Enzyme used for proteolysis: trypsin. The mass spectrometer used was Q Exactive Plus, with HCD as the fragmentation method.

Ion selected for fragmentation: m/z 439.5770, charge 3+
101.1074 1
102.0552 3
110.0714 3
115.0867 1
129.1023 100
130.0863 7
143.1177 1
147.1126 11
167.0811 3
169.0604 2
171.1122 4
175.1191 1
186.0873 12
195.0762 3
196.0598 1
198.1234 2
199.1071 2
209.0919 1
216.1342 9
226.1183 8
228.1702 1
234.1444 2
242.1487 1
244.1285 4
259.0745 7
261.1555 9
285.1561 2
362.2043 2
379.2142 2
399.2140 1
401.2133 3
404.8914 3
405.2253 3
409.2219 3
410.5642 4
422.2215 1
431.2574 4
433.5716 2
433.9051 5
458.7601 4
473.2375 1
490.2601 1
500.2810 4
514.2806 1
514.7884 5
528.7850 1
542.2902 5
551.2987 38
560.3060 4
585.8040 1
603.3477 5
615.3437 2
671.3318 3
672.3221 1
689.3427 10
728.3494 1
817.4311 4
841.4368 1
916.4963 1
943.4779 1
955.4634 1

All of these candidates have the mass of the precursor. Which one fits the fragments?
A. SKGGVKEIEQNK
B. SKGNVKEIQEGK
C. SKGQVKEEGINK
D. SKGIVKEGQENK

Which one? C, SKGQVKEEGINK. In terms of matched b and y ions, the counts are 7 for A, 5 for B, 18 for C and 7 for D.

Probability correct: 0.99
Labelled peaks: 129.1023 is y1-H2O, 551.2987 is y10++, 186.0873 is internal GQ, 147.1126 is y1, 689.3427 is y6, 261.1555 is y2, 216.1342 is b2, 130.0863 is y1-NH3, 433.9051 is parent-NH3+++, 542.2902 is y5-H2O, 244.1285 is y2-NH3, 560.3060 is y5, 458.7601 is y8++, 171.1122 is internal GI, 410.5642 is y11+++, 817.4311 is y7, 431.2574 is y4, 500.2810 is b5, 102.0552 is E immonium, 401.2133 is b4, 409.2219 is y7++, 671.3318 is y6-H2O, 198.1234 is b2-H2O, 285.1561 is internal GQV, 433.5716 is parent-H2O+++, 615.3437 is y11++, 199.1071 is b2-NH3, 379.2142 is b7++, 916.4963 is y8, 143.1177 is internal GI-CO, 943.4779 is b9, 528.7850 is b10++, 101.1074 is K immonium, 228.1702 is internal VK, 672.3221 is y6-NH3, 514.2806 is y9-NH3++, 585.8040 is b11++